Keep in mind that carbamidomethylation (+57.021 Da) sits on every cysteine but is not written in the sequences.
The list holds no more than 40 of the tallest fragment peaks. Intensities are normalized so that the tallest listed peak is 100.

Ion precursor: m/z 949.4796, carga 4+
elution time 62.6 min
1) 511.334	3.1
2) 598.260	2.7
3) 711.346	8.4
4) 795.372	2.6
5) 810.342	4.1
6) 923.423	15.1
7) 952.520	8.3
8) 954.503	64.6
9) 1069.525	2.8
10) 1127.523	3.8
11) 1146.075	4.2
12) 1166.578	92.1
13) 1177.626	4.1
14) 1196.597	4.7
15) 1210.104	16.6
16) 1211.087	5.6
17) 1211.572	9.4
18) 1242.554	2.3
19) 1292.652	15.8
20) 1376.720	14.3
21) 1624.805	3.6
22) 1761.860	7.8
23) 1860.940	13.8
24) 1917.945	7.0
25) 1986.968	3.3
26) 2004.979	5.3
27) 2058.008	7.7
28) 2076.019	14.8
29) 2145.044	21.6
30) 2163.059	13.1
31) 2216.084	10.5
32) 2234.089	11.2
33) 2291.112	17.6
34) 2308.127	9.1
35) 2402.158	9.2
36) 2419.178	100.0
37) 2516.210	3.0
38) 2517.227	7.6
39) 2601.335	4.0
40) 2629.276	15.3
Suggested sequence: LLQRPETGGPGADGFQHVGSASAGQPIPDPGEQWLPK
ID confidence: almost certain
Modifications: none | Formula: C168H256N48O53 | Calculated mass: 3793.8812 Da | Mass error: +2.1 ppm | Backbone bonds with an ion: 18 of 36 | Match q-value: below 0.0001 | Organism: Sordaria macrospora | Neutral mass: 3793.889 Da | Stretches of unproven order: L1-R4, P5-G9, P10-A12, G14-Q16, P30-K37
Identified fragments: {"b4": 511.334, "int(PGEQW)": 598.260, "int(PGEQWL)": 711.346, "b9": 952.520, "y8": 954.503, "y9": 1069.525, "b24²⁺": 1146.075, "y10": 1166.578, "b12": 1177.626, "b25²⁺": 1210.104, "b13": 1292.652, "y12": 1376.720, "b16": 1624.805, "b17": 1761.860, "b18": 1860.940, "b19": 1917.945, "b20-H2O": 1986.968, "b20": 2004.979, "b21-H2O": 2058.008, "b21": 2076.019, "b22-H2O": 2145.044, "b22": 2163.059, "b23-H2O": 2216.084, "b23": 2234.089, "b24": 2291.112, "b25-NH3": 2402.158, "b25": 2419.178, "b26": 2516.210, "b26 M+1": 2517.227, "b27": 2629.276}

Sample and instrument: Sample organism: Sordaria macrospora. Sample details: strain: R19027 (wild type); genotype: wild type; genome: PRJNA391581; material: mycelium; time: 7 days; medium: BMM liquid medium; method: trypsin digestion, pH 8. The peptides result from digestion with trypsin.